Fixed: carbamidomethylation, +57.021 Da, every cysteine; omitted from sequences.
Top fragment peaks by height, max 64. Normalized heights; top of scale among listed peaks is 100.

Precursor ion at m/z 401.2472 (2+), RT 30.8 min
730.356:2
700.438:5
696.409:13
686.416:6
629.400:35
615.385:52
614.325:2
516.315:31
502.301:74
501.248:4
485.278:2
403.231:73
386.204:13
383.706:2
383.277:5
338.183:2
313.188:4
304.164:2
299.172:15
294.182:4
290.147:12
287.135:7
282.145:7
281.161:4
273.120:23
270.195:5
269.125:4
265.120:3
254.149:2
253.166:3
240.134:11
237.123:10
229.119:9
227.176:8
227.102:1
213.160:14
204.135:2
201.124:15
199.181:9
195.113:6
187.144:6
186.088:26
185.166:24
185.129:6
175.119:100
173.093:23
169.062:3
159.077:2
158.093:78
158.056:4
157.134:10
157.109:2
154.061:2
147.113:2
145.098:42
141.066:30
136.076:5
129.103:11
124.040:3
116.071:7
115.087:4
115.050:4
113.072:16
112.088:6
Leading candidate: TALIVER
Probability: 99%
Mods: none; Error: +5.3 ppm; Bonds covered: 6 of 6
Fragment annotation:
730.356:2 ?
700.438:5 y6
696.409:13 ?
686.416:6 ?
629.400:35 y5
615.385:52 ?
614.325:2 ?
516.315:31 y4
502.301:74 ?
501.248:4 ?
485.278:2 ?
403.231:73 y3
386.204:13 y3-NH3
383.706:2 ?
383.277:5 ?
338.183:2 ?
313.188:4 ?
304.164:2 y2
299.172:15 ?
294.182:4 ?
290.147:12 ?
287.135:7 y2-NH3
282.145:7 ?
281.161:4 ?
273.120:23 ?
270.195:5 ?
269.125:4 ?
265.120:3 ?
254.149:2 ?
253.166:3 ?
240.134:11 ?
237.123:10 ?
229.119:9 VE internal
227.176:8 LI internal
227.102:1 ?
213.160:14 IV internal
204.135:2 ?
201.124:15 VE-CO internal
199.181:9 LI-CO internal
195.113:6 ?
187.144:6 ?
186.088:26 ?
185.166:24 IV-CO internal
185.129:6 AL internal
175.119:100 y1
173.093:23 b2
169.062:3 ?
159.077:2 ?
158.093:78 y1-NH3
158.056:4 ?
157.134:10 AL-CO internal
157.109:2 y1-H2O
154.061:2 ?
147.113:2 ?
145.098:42 a2
141.066:30 ?
136.076:5 ?
129.103:11 ?
124.040:3 ?
116.071:7 ?
115.087:4 ?
115.050:4 ?
113.072:16 ?
112.088:6 Imm-R-NH3

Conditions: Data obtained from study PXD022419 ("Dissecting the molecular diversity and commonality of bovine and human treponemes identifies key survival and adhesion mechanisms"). The sample: material: cell pellet. Digestion enzyme: trypsin. Mass spectrometer used: Q Exactive.